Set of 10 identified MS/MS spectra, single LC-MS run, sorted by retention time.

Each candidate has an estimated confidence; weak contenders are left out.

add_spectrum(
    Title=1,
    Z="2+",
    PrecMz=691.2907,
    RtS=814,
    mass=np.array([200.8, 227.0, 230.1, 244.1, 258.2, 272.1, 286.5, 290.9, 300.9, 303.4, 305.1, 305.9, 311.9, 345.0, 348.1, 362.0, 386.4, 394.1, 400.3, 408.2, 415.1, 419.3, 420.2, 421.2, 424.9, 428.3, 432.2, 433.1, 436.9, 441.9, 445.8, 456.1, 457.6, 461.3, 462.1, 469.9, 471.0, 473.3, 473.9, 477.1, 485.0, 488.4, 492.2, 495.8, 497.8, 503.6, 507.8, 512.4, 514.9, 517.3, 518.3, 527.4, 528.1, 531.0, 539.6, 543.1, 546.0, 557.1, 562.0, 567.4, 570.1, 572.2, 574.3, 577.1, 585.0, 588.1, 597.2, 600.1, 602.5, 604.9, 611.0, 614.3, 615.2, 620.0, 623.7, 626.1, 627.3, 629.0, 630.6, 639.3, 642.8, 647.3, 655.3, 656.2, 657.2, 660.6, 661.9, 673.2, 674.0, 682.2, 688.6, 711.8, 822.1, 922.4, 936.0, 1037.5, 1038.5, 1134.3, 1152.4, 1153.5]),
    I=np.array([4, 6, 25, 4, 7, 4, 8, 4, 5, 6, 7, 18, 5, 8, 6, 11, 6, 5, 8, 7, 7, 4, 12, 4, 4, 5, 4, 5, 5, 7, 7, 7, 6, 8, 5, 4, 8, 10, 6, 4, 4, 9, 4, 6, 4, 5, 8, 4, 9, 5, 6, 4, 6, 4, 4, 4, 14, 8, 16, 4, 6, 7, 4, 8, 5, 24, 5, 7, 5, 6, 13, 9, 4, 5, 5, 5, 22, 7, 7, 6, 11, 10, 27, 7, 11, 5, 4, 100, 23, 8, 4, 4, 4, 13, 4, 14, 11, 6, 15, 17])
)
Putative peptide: TQDDTQTDDSQK
How sure: 0.90
Modifications: none; Calculated monoisotopic mass: 1380.5641 Da; Observed mass: 1380.567 Da
Identified fragments: 230.1 = b2; 362.0 = y3; 432.2 = a4; 477.1 = y4; 543.1 = b5-H2O; 922.4 = y8; 1037.5 = y9; 1038.5 = y9 M+1; 1134.3 = y10-H2O; 1152.4 = y10

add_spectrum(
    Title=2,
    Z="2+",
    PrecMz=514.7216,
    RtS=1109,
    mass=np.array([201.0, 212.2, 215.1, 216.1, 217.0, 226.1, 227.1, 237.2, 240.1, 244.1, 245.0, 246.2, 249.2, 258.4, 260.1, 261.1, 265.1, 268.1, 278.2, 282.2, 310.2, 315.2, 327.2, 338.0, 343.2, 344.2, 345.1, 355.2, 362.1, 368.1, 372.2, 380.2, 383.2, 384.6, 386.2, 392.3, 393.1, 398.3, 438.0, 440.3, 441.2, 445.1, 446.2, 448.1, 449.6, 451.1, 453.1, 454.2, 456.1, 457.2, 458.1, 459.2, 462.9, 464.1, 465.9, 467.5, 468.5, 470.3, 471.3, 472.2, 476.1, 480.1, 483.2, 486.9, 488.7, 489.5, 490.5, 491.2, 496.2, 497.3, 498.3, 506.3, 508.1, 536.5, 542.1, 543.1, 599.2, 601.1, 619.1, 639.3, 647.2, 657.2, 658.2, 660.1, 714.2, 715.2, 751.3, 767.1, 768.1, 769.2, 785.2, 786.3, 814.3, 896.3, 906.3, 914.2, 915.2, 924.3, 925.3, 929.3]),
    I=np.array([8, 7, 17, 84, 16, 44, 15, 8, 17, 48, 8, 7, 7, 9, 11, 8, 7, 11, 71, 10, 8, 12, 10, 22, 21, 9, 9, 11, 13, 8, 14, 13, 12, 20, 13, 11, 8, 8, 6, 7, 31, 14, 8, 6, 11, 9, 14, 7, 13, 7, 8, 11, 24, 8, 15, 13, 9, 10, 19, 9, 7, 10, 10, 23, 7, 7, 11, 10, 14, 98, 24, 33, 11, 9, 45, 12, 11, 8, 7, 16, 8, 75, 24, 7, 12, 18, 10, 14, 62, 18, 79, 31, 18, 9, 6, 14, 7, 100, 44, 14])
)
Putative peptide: NEQDTYMK
How sure: 0.99
Modifications: none; Calculated monoisotopic mass: 1027.4281 Da; Observed mass: 1027.429 Da
Identified fragments: 216.1 = a2; 226.1 = b2-H2O; 244.1 = b2; 260.1 = y2-H2O; 278.2 = y2; 372.2 = b3; 441.2 = y3; 542.1 = y4; 543.1 = y4 M+1; 657.2 = y5; 658.2 = y5 M+1; 751.3 = b6; 785.2 = y6; 786.3 = y6 M+1; 914.2 = y7; 915.2 = y7 M+1

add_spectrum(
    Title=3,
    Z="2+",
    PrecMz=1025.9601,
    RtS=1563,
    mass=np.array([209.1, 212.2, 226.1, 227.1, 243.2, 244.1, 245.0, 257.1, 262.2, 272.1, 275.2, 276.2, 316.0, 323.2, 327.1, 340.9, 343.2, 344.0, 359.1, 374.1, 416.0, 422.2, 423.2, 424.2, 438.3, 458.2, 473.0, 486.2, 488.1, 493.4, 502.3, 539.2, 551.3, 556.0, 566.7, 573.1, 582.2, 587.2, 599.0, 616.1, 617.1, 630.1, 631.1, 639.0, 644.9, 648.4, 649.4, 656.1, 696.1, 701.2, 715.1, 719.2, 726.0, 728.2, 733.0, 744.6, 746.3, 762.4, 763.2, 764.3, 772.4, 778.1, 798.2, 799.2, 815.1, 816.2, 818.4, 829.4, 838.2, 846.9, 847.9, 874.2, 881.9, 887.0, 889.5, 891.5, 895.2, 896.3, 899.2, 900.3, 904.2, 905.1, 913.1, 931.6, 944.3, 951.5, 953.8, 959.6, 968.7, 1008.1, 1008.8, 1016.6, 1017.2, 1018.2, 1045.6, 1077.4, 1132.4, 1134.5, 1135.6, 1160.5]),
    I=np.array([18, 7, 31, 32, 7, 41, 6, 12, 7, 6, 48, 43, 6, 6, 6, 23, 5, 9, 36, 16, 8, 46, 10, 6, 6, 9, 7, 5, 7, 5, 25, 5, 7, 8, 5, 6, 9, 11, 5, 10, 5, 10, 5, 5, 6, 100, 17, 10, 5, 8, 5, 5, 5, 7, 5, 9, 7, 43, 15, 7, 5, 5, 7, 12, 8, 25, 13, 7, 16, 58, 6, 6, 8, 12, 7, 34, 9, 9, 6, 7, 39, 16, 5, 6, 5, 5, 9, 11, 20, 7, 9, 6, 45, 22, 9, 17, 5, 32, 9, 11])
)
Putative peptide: DKDGGNNDTGWENPEFKK
How sure: 0.99
Modifications: none; Calculated monoisotopic mass: 2049.9028 Da; Observed mass: 2049.906 Da
Identified fragments: 226.1 = b2-H2O; 227.1 = b2-NH3; 244.1 = b2; 257.1 = y2-H2O; 275.2 = y2; 359.1 = b3; 422.2 = y3; 423.2 = y3 M+1; 551.3 = y4; 587.2 = b6; 648.4 = y5; 649.4 = y5 M+1; 762.4 = y6; 763.2 = y6 M+1; 798.2 = b8-H2O; 799.2 = b8-NH3; 816.2 = b8; 818.4 = y14++; 846.9 = y15++; 891.5 = y7; 899.2 = b9-H2O; 900.3 = b9-NH3; 904.2 = y16++; 959.6 = y17-H2O++; 968.7 = y17++; 1017.2 = p-H2O++; 1077.4 = y8; 1134.5 = y9; 1135.6 = y9 M+1; 1160.5 = b11

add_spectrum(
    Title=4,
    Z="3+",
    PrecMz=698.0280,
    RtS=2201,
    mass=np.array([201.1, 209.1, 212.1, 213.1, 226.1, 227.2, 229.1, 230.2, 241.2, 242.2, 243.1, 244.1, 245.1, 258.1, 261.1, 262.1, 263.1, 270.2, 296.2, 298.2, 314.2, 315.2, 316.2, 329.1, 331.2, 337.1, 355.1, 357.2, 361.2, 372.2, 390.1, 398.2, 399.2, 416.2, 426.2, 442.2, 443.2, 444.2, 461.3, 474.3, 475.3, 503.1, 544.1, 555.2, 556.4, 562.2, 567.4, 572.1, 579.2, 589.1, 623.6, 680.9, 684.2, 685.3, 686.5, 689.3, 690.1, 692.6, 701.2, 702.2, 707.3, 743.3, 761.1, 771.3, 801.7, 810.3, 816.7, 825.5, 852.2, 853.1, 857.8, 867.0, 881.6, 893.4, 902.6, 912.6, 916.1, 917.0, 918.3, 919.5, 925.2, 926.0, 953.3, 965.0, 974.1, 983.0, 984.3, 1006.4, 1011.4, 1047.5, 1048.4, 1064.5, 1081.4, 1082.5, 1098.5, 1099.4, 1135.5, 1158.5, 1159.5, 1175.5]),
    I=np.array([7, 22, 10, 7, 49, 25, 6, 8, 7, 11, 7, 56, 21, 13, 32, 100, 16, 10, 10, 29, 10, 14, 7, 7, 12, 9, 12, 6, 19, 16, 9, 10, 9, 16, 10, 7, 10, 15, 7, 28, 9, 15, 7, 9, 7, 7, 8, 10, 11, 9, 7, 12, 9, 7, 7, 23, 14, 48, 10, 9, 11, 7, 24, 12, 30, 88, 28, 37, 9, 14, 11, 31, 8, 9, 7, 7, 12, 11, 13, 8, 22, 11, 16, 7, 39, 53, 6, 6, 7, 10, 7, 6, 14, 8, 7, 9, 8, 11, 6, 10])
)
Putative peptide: KDSLQEFSNANRLDLVDK
How sure: 0.99
Modifications: none; Calculated monoisotopic mass: 2091.0596 Da; Observed mass: 2091.062 Da
Identified fragments: 226.1 = b2-H2O; 244.1 = b2; 262.1 = y2; 314.2 = b3-NH3; 331.2 = b3; 361.2 = y3; 426.2 = b4-H2O; 444.2 = b4; 474.3 = y4; 475.3 = y4 M+1; 555.2 = b5-NH3; 579.2 = y10++; 589.1 = y5; 684.2 = b6-NH3 or y6-H2O; 701.2 = b6; 761.1 = y13++; 810.3 = b14++; 881.6 = y15++; 916.1 = b16++ or y16-H2O++; 918.3 = b8-NH3; 919.5 = b8-NH3 M+1; 925.2 = y16++; 983.0 = y17++

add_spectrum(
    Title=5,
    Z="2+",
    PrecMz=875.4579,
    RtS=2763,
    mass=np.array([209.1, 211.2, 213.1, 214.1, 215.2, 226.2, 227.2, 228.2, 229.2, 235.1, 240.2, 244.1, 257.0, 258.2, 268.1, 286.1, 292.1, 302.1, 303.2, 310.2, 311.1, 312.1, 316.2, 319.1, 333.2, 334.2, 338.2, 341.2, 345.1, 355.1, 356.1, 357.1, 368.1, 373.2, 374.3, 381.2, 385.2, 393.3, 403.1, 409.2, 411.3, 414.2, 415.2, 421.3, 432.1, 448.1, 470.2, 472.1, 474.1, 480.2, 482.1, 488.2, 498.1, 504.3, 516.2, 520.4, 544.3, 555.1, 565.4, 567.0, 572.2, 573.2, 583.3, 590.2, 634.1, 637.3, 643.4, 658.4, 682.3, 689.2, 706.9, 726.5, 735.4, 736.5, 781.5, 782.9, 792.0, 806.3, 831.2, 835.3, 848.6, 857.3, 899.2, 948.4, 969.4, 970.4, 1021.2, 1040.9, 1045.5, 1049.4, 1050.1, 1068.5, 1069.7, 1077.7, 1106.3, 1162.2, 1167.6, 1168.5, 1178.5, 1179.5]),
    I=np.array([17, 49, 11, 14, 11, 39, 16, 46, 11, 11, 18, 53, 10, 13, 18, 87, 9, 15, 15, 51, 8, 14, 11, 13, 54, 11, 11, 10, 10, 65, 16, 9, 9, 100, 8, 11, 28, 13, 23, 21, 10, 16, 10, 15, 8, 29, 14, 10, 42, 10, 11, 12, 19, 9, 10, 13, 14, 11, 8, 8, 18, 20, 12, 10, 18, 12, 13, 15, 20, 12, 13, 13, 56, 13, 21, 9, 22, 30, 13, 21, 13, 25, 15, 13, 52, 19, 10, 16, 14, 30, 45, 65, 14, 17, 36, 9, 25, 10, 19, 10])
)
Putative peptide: DKEPLVVYATSVDWK
How sure: 0.99
Modifications: none; Calculated monoisotopic mass: 1748.8985 Da; Observed mass: 1748.901 Da
Identified fragments: 226.2 = b2-H2O; 244.1 = b2; 316.2 = y2-NH3; 333.2 = y2; 345.1 = a3; 355.1 = b3-H2O; 373.2 = b3; 374.3 = b3 M+1; 448.1 = y3; 470.2 = b4; 583.3 = b5; 682.3 = b6; 735.4 = y6; 736.5 = y6 M+1; 781.5 = b7; 806.3 = y7; 969.4 = y8; 970.4 = y8 M+1; 1068.5 = y9; 1167.6 = y10; 1168.5 = y10 M+1

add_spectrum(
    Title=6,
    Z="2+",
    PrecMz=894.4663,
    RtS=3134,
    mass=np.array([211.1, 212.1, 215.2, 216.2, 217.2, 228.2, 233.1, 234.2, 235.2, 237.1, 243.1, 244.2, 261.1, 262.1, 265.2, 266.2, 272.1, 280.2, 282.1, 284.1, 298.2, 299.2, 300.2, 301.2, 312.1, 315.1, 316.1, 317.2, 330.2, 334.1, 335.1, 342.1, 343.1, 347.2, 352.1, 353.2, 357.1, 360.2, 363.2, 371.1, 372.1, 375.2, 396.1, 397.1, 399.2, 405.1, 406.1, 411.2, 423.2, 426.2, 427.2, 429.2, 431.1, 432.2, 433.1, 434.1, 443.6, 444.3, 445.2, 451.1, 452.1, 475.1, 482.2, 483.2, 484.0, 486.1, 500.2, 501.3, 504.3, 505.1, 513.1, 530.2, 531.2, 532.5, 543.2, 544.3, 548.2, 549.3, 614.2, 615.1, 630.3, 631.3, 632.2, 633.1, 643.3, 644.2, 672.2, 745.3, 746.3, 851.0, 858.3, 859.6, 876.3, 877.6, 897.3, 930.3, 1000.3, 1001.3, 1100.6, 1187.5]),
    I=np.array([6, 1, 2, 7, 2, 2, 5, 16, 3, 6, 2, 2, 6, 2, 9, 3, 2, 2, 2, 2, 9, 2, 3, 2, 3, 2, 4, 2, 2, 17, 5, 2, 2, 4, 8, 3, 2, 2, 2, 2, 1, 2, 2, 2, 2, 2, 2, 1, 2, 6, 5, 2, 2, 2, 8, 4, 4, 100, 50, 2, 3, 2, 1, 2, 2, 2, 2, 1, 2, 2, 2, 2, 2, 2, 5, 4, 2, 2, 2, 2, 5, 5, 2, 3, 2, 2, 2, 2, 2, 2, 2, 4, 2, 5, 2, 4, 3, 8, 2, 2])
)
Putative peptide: EMVSQNVAALIQEEVK
How sure: 0.90
Modifications: none; Calculated monoisotopic mass: 1786.9135 Da; Observed mass: 1786.918 Da
Identified fragments: 228.2 = y2-H2O; 233.1 = a2; 243.1 = b2-H2O; 261.1 = b2; 342.1 = b3-H2O; 429.2 = b4-H2O; 745.3 = y6; 859.6 = b8; 930.3 = b9

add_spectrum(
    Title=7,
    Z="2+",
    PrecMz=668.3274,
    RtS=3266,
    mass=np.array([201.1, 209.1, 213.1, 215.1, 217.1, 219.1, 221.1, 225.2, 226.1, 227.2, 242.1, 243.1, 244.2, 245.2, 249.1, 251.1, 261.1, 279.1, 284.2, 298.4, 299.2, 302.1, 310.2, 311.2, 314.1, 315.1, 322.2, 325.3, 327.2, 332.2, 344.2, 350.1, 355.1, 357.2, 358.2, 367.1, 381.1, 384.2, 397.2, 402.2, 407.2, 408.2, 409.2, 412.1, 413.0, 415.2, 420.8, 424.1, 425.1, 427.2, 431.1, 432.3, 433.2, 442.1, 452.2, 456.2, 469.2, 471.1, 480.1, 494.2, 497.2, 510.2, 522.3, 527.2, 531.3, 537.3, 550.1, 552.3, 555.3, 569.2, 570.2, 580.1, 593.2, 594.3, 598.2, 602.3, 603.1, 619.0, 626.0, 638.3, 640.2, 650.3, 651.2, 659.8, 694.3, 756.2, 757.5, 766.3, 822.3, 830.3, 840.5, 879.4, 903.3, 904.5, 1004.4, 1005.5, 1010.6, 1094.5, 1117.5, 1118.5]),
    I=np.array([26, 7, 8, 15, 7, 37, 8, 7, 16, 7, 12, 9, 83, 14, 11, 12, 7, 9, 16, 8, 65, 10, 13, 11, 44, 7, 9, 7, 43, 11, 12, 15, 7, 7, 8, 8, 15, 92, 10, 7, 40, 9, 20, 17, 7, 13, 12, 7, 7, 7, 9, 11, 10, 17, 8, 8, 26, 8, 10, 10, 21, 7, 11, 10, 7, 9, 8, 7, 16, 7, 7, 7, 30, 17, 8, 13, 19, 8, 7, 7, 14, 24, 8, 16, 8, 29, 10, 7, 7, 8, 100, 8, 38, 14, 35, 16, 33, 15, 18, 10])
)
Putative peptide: MSLTFYWYPK
How sure: 0.99
Modifications: none; Calculated monoisotopic mass: 1334.6369 Da; Observed mass: 1334.640 Da
Identified fragments: 201.1 = b2-H2O; 219.1 = b2; 226.1 = y2-H2O; 244.2 = y2; 314.1 = b3-H2O; 332.2 = b3; 407.2 = y3; 408.2 = y3 M+1; 415.2 = b4-H2O; 452.2 = y6++; 552.3 = a5; 580.1 = b5; 593.2 = y4; 756.2 = y5; 903.3 = y6; 904.5 = y6 M+1; 1004.4 = y7; 1005.5 = y7 M+1; 1117.5 = y8; 1118.5 = y8 M+1

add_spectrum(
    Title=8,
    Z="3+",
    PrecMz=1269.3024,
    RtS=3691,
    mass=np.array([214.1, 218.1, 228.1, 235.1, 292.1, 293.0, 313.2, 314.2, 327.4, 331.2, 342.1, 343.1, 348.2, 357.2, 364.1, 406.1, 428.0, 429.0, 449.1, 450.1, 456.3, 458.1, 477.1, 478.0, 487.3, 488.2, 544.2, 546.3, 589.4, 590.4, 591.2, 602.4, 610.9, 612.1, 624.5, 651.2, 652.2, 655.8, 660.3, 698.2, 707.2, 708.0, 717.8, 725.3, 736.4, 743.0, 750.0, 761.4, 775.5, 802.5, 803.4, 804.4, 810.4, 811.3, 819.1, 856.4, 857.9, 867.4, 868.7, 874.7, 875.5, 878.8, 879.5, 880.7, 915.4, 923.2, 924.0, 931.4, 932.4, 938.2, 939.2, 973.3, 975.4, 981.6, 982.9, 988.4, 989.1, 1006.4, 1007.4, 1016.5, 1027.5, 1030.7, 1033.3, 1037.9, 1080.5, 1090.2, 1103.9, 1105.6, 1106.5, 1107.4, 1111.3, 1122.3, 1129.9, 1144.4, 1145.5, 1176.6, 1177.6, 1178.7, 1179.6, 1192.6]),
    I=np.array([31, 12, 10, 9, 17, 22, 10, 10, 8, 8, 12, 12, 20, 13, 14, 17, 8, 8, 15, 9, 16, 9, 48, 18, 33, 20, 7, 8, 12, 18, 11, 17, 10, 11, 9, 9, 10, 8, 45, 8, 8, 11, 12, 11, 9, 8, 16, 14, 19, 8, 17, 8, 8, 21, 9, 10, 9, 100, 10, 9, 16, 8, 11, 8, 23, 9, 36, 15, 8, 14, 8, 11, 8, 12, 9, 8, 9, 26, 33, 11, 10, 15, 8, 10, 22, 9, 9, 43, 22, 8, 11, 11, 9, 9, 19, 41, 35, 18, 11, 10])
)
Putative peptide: LAYEINDFRDGFYQIVNVQSDAAAVQEFDRLAK
How sure: 0.99
Modifications: none; Calculated monoisotopic mass: 3804.8748 Da; Observed mass: 3804.885 Da
Identified fragments: 218.1 = y2; 313.2 = y3-H2O; 331.2 = y3; 348.2 = b3; 477.1 = b4; 478.0 = b4 M+1; 487.3 = y4; 590.4 = b5; 602.4 = y5; 624.5 = y11++; 660.3 = y12++; 802.5 = b7-NH3; 867.4 = b14++; 874.7 = y16++; 931.4 = y17++; 973.3 = b16++; 988.4 = y8-H2O; 1105.6 = y9; 1106.5 = y9 M+1; 1176.6 = y10; 1177.6 = y10 M+1

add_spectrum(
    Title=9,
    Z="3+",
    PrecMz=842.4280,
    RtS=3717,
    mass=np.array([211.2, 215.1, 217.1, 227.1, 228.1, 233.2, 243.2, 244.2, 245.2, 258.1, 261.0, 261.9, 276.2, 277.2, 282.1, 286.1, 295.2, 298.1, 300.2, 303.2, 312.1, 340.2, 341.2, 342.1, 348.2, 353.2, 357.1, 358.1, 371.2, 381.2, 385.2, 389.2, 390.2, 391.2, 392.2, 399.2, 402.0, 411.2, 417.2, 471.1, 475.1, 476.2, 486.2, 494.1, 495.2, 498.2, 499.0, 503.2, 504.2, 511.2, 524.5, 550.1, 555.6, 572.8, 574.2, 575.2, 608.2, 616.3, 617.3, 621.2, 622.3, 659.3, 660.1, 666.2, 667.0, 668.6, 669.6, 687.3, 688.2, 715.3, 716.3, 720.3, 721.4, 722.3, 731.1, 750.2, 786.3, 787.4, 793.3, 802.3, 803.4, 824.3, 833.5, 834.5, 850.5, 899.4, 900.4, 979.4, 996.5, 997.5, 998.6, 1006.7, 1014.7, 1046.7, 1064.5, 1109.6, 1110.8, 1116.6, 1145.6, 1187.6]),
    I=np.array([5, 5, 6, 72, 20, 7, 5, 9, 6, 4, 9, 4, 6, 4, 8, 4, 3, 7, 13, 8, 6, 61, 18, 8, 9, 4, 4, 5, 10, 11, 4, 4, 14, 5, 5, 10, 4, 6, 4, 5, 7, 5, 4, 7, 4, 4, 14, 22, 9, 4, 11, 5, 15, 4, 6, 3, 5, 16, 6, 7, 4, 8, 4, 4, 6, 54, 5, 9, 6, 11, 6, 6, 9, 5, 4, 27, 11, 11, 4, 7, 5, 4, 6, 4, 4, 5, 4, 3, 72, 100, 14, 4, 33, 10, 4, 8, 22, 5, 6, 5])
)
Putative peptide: LADVVPEMIENLFNHEERLEK
How sure: 0.90
Modifications: none; Calculated monoisotopic mass: 2524.2632 Da; Observed mass: 2524.262 Da
Identified fragments: 258.1 = y2-H2O; 276.2 = y2; 282.1 = b3-H2O; 300.2 = b3; 371.2 = y3-H2O or a4; 381.2 = b4-H2O; 389.2 = y3; 399.2 = b4; 498.2 = b5; 715.3 = y11++; 786.3 = y6-NH3; 1014.7 = y16++

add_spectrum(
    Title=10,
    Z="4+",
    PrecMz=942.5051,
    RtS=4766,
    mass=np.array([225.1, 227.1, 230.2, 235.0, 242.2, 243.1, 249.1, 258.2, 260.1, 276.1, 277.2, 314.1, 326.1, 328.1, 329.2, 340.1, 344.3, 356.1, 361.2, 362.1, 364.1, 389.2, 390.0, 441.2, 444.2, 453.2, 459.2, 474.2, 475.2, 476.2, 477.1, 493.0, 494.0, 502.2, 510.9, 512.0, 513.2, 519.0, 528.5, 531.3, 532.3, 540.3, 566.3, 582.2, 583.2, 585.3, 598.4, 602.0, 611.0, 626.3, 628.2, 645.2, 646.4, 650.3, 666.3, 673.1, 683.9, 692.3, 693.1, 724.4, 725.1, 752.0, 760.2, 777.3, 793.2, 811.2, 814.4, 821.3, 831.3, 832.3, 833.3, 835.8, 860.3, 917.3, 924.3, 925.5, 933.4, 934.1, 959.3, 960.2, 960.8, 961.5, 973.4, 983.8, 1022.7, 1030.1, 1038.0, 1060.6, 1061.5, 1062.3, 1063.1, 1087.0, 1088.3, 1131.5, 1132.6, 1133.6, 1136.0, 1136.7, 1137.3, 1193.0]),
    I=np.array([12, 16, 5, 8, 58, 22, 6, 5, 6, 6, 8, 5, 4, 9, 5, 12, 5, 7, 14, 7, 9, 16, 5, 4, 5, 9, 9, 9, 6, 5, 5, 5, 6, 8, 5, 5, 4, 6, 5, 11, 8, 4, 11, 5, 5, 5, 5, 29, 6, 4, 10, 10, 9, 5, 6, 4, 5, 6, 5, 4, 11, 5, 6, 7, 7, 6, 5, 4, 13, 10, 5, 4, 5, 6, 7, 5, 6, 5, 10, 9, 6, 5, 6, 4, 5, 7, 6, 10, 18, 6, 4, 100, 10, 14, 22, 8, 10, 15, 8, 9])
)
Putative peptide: AGNLYTQAASATAYLVPEILSIEEDKLQQFILEK
How sure: 0.98
Modifications: none; Calculated monoisotopic mass: 3765.9717 Da; Observed mass: 3765.991 Da
Identified fragments: 225.1 = b3-H2O; 258.2 = y2-H2O; 276.1 = y2; 328.1 = a4; 356.1 = b4; 389.2 = y3; 453.2 = y7++; 725.1 = y18+++; 777.3 = y6; 959.3 = b10-H2O or b19-H2O++; 1087.0 = y18++; 1131.5 = b12-H2O; 1136.0 = y19++; 1193.0 = y20++

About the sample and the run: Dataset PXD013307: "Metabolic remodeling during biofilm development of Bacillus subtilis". Organism: Bacillus subtilis subsp. subtilis NCIB 3610 = ATCC 6051 = DSM 10. The sample: strain: NCIB 3610; material: pellicle biofilm cells; time: 28 h. Proteins were subjected to digestion with trypsin. MS/MS fragmentation: HCD. Fragment masses are of low resolution, good to about 0.5 m/z.